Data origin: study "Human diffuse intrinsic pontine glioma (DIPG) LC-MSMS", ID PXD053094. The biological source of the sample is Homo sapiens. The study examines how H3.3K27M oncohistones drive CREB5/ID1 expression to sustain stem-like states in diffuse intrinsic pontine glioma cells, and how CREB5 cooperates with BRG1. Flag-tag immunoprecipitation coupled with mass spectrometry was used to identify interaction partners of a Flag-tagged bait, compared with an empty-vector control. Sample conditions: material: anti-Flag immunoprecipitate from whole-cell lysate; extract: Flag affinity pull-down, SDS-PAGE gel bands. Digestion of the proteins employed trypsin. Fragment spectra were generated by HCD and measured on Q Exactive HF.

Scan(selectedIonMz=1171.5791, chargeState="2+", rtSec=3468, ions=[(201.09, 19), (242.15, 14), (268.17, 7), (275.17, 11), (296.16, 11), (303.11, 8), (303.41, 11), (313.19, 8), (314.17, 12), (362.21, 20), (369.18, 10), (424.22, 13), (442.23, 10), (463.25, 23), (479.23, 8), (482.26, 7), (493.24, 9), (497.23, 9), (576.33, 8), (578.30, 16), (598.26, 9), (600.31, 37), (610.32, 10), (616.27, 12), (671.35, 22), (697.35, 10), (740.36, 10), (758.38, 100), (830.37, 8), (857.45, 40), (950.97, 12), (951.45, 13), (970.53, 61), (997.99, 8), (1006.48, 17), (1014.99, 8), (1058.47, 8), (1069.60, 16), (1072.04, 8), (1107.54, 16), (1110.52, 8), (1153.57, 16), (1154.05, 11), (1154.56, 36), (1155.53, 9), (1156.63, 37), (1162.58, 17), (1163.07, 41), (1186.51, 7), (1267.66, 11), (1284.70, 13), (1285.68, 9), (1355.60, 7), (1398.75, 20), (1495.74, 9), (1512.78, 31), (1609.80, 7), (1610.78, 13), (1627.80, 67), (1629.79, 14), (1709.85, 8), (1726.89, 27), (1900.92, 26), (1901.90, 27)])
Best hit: EAIQC[Propionamide]VDNNQSVLVSAHTSAGK
Conf.: 0.90
Modified residues: propionamide on C5 | Molecular formula: C96H160N30O36S | Calculated mass: 2341.1332 Da | Precursor mass error: +4.4 ppm | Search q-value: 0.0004 | From protein: Exosome RNA helicase MTR4 (MTREX, P42285) | Residues the ladder does not order: E1-A2, A20-K22
Ions assigned: 275.17 -> y3 | 362.21 -> y4 | 463.25 -> y5 | 600.31 -> y6 | 671.35 -> y7 | 758.38 -> y8 | 857.45 -> y9 | 970.53 -> y10 | 1069.60 -> y11 | 1156.63 -> y12 | 1284.70 -> y13 | 1398.75 -> y14 | 1512.78 -> y15 | 1627.80 -> y16 | 1726.89 -> y17 | 1900.92 -> y18 | 950.97 -> y18 2+ | 1014.99 -> y19 2+ | 201.09 -> b2 | 314.17 -> b3 | 442.23 -> b4 | 616.27 -> b5 | 830.37 -> b7 | 1058.47 -> b9 | 1186.51 -> b10 | 740.36 -> y8-H2O | 1267.66 -> y13-NH3 | 1495.74 -> y15-NH3 | 1609.80 -> y16-H2O | 1610.78 -> y16-NH3 | 1709.85 -> y17-NH3 | 1006.48 -> y19-NH3 2+ | 296.16 -> b3-H2O | 424.22 -> b4-H2O | 598.26 -> b5-H2O | 697.35 -> b6-H2O | 1355.60 -> b12-NH3 | 1162.58 -> p-H2O 2+ | 1163.07 -> p-NH3 2+ | 242.15 -> int IQ | 303.11 -> int QC[Propionamide] | 313.19 -> int AIQ